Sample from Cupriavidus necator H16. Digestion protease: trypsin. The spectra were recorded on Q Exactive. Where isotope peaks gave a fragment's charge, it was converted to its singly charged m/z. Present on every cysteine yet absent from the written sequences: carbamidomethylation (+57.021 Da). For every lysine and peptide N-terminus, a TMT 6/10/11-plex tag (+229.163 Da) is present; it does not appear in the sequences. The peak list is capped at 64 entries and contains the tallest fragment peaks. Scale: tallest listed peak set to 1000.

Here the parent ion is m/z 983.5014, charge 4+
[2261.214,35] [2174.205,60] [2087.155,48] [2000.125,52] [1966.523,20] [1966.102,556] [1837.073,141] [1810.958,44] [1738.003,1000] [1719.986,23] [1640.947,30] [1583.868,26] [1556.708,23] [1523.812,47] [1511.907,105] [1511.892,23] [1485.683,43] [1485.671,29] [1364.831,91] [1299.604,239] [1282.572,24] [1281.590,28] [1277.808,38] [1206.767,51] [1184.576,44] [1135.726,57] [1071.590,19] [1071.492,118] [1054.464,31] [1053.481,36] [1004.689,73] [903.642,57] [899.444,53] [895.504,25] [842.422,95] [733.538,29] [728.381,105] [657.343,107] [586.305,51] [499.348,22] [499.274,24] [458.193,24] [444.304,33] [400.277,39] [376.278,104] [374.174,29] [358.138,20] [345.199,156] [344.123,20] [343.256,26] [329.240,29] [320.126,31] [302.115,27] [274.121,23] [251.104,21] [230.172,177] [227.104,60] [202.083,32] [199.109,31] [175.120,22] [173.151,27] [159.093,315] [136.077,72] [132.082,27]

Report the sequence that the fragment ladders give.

Given a precursor m/z of 983.5014 and a charge of 4+, the neutral mass equals 3929.976 Da.

Here is the y series, read from the C-terminus and starting from water plus a proton (19.018):
y1 376.278: +357.260 = K(+229.16)
y2 733.538: +357.260 = K(+229.16)
y4 903.642: +170.104 = a gap, perhaps A + V, or G + L/I
y5 1004.689: +101.047 = T
y6 1135.726: +131.037 = M
y7 1206.767: +71.041 = A
y8 1277.808: +71.041 = A
y9 1364.831: +87.023 = S
y10 1511.907: +147.076 = F
y11 1640.947: +129.040 = E
y12 1738.003: +97.056 = P
y13 1837.073: +99.070 = V
y14 2000.125: +163.052 = Y
y15 2087.155: +87.030 = S
y16 2174.205: +87.050 = S
Spacing between the final y ion and MH+: 1756.78 = an unresolved gap

Reading from the N-terminal end, the b series starts at a proton (1.007):
b1 345.199: +344.192 = D with the terminal +229.16
b3 499.274: +154.075 = a gap, perhaps G + P
b4 586.305: +87.031 = S
b5 657.343: +71.038 = A
b6 728.381: +71.038 = A
b7 842.422: +114.041 = N
b8 899.444: +57.022 = G
b10 1071.492: +172.048 = a gap, perhaps D + G
b11 1184.576: +113.084 = L/I
b12 1299.604: +115.028 = D
b13 1485.683: +186.079 = W
b14 1556.708: +71.025 = A

Given the precursor mass, the b ion at 1556.708 and the y ion at 2174.205 break bonds that are 201.08 apart: a gap, perhaps N + S

Combined: D[154.075 Da]SAANG[172.048 Da]LDWA[201.08 Da]SSYVPEFSAAMT[170.104 Da]KK. These steps give only the mass of each gap. L = Leu or Ile.

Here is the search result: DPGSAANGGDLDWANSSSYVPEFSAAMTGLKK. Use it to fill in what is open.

154.075: PG, 154.074 by calculation
172.048: GD, 172.048 by calculation
201.08: NS, 201.075 by calculation
170.104: GL, 170.106 by calculation
Peptide mass: 3929.971 Da (calculated).

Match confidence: 99%
Annotation: 1738.003: y12, 159.093: Imm-W, 1299.604: b12, 230.172: intact tag, 345.199: b1, 1837.073: y13, 1071.492: b10, 657.343: b5, 728.381: b6, 1511.907: y10, 376.278: y1, 842.422: b7, 1364.831: y9, 1004.689: y5, 136.077: Imm-Y, 2174.205: y16, 227.104: internal PE, 1135.726: y6, 903.642: y4, 899.444: b8, 2000.125: y14, 586.305: b4, 1206.767: y7, 2087.155: y15, 1184.576: b11, 1485.683: b13, 1277.808: y8, 1053.481: b10-H2O, 2261.214: y17, 202.083: internal NS, 199.109: internal PE-CO, 1054.464: b10-NH3, 1640.947: y11, 733.538: y2, 374.174: internal PEF, 1281.590: b12-H2O, 302.115: internal DW, 1282.572: b12-NH3, 499.274: b3, 274.121: internal AAM, 1719.986: y12-H2O, 1556.708: b14, 251.104: internal SY, 344.123: internal NGGD